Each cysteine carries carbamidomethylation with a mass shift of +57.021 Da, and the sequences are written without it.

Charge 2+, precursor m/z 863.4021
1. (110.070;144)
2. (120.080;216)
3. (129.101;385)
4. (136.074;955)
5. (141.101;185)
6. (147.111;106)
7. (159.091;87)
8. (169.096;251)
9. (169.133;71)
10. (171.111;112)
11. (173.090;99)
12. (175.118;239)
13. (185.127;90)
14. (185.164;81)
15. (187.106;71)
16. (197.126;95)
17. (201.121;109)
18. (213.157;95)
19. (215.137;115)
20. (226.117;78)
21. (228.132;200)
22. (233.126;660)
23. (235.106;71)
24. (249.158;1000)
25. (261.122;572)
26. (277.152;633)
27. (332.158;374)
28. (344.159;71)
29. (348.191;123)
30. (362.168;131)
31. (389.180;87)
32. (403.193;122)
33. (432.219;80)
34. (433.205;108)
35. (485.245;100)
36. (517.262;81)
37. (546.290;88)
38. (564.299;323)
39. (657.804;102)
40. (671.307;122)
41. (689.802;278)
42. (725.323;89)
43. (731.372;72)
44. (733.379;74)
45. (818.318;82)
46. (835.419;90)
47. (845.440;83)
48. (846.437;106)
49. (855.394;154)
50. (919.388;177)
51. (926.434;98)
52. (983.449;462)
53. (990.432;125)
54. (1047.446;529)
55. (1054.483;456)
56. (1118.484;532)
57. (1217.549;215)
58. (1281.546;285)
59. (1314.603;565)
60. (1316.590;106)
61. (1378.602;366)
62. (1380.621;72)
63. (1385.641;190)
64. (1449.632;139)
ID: YIAPYAGATM(ox)GEYFR, 99%
Modifications: oxidation on M10 | Chemical formula: C80H112N18O23S | Cleavages seen: 10 of 14 | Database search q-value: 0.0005 | Observed mass: 1724.790 Da | Peptide ends: one end was not made by the enzyme | Residues whose order the peaks leave open: Y1-I2, T9-M10, G11-E12, Y13-F14
Explained peaks: a2 (249.158); immonium Y (136.074); internal PY-CO (233.126); b2 (277.152); internal PY (261.122); y12-CH4SO (1314.603); y10 (1118.484); y9 (1047.446); y9-CH4SO (983.449); y10-CH4SO (1054.483); internal APY (332.158); y12 (1378.602); y11 (1281.546); y12++ (689.802); internal AP (169.096); y1 (175.118); immonium F (120.080); y11-CH4SO (1217.549); y13-CH4SO (1385.641); internal AP-CO (141.101); y7 (919.388); y7-CH4SO (855.394); y13 (1449.632); y8 (990.432); b3 (348.191); internal APYA (403.193); y5 (671.307); y12-CH4SO++ (657.804); y3 (485.245); internal AT (173.090); y8-CH4SO (926.434); internal IA (185.127); y13++ (725.323); internal PYAG (389.180); internal YA (235.106)

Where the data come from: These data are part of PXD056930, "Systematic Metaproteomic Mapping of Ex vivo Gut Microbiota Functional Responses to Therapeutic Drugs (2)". Experimental condition: organism: human gut metagenome; material: feces (ex vivo cultured gut microbiota). enzyme=trypsin. MS/MS on Orbitrap Exploris 480, fragmentation by HCD.